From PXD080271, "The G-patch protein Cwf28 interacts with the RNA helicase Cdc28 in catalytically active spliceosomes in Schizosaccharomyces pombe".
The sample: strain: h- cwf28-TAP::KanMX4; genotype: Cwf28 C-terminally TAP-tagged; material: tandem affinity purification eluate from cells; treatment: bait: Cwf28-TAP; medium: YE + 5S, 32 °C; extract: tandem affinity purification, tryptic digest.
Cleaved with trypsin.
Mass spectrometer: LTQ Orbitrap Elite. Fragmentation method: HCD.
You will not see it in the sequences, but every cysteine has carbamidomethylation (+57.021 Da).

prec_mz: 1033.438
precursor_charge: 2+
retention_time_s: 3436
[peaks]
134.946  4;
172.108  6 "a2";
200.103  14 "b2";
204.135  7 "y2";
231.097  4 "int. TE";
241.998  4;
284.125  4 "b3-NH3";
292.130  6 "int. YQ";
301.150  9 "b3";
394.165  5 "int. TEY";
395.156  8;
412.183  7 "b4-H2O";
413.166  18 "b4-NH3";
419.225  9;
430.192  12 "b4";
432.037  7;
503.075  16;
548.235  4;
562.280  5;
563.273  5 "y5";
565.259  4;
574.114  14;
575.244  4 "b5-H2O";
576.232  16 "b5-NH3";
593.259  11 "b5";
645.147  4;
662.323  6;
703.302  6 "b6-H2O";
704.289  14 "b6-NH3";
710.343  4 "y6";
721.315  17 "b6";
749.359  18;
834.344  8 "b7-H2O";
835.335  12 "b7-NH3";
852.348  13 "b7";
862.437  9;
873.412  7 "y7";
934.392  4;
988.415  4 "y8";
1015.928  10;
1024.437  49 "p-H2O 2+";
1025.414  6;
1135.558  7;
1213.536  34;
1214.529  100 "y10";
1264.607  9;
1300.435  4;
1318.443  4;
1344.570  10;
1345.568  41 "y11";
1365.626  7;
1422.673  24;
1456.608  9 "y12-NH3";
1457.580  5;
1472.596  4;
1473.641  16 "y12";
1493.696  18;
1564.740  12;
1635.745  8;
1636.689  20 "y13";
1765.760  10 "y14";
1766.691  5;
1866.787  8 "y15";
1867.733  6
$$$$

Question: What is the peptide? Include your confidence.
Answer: {"QATEYQMPEDYFTEQ[+0.9840]GK": 0.95}

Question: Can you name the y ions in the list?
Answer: y2, y5, y6, y7, y8, y10, y11, y12, y13, y14 and y15.

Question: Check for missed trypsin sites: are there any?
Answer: It has none.

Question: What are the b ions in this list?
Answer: b2, b3, b4, b5, b6 and b7.